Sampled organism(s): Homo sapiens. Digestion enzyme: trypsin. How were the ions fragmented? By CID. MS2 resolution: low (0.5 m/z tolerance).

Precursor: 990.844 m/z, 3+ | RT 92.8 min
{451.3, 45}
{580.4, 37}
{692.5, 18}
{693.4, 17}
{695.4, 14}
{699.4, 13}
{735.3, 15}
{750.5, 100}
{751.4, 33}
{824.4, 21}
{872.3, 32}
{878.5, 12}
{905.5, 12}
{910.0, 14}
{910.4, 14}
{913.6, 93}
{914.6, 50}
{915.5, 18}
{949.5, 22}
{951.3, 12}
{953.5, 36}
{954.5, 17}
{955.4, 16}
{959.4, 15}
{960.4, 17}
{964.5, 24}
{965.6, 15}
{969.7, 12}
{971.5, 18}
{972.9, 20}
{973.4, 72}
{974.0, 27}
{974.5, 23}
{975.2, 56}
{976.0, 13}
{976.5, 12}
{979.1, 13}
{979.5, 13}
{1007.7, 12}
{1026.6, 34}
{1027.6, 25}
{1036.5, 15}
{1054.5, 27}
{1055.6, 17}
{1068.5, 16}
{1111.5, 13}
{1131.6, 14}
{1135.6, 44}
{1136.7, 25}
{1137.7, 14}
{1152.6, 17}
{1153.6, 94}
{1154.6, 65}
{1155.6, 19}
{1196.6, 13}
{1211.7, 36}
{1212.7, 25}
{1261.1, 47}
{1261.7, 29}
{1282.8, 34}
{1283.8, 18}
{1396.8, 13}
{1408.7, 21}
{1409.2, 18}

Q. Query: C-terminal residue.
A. Lysine, K.

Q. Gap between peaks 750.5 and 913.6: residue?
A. The step is 163.1; tyrosine (Y) has residue mass 163.1 and matches it.

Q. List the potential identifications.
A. DFQEETVK(+304.21)DYEAGQLYGLEK(+304.21) - almost certain, 99%

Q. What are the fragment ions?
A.
750.5 → y(4)
913.6 → y(5)
973.4 → b(14)++
914.6 → y(5) isotope
1261.1 → b(19)++
451.3 → y(1)
580.4 → y(2)
1211.7 → y(8)
1026.6 → y(6)
1282.8 → y(9)
751.4 → y(4) isotope
1212.7 → y(8) isotope
1027.6 → y(6) isotope
1283.8 → y(9) isotope
693.4 → y(3)
1196.6 → b(18)++
1111.5 → b(16)++ or y(14)++
1396.8 → b(9)